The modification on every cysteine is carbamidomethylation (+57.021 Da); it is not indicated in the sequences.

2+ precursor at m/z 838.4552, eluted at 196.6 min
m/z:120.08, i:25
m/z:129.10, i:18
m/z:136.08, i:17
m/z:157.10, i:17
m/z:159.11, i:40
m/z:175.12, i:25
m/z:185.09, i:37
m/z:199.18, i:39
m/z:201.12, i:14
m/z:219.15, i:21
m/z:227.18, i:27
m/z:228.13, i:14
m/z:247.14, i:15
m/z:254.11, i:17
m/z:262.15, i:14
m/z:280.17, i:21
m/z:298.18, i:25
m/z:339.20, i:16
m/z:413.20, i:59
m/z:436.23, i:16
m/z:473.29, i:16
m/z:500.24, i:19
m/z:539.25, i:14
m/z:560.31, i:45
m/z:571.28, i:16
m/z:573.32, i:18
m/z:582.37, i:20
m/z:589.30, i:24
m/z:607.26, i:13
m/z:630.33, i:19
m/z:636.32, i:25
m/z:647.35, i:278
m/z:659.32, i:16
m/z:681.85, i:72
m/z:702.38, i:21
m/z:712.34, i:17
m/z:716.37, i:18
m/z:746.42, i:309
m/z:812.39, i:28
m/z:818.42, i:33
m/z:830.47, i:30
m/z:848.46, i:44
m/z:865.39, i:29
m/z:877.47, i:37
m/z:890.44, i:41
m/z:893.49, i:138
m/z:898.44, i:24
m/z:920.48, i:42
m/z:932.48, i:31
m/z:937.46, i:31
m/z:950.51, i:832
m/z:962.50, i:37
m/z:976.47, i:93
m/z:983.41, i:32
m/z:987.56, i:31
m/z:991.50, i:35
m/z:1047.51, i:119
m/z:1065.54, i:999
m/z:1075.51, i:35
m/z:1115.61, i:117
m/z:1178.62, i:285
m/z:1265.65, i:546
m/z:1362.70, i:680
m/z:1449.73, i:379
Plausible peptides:
  LLSPSLDGFVSSANLR [99%]
Calculated mass: 1674.8941 Da
Error: +1.1 ppm
Cleavages seen: 12 of 15
Taxon: Toxoplasma gondii
Fragment annotation:
y10 1065.54
y9 950.51
y13 1362.70
y12 1265.65
y14 1449.73
y7 746.42
y11 1178.62
y6 647.35
y8 893.49
y10-18 1047.51
y13^2 681.85
PSLD internal 413.20
y5 560.31
a2 199.18
SP internal 185.09
b2 227.18
LSP internal 298.18
y1 175.12
F immonium 120.08
LSP-18 internal 280.17
FV-28 internal 219.15
y6-17 630.33
y14-18^2 716.37
SP-28 internal 157.10
y4 473.29
FV internal 247.14
NL internal 228.13
LS internal 201.12

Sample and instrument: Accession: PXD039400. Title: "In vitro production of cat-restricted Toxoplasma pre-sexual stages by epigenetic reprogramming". Species in the dataset: Homo sapiens and Toxoplasma gondii RH. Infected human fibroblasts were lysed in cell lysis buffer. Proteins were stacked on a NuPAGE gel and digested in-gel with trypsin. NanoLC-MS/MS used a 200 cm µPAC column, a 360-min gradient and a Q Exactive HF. Sample conditions: strain: RH AP2XII-1 mAID / AP2XI-2 mAID; material: infected human foreskin fibroblast cells; genotype: AP2XII-1 and AP2XI-2 conditional double knockdown (auxin-inducible degron); treatment: indole-3-acetic acid (AP2 depletion); time: 48 h; medium: DMEM with 10% fetal bovine serum. The sample was digested using trypsin. Mass spectrometer: Q Exactive HF.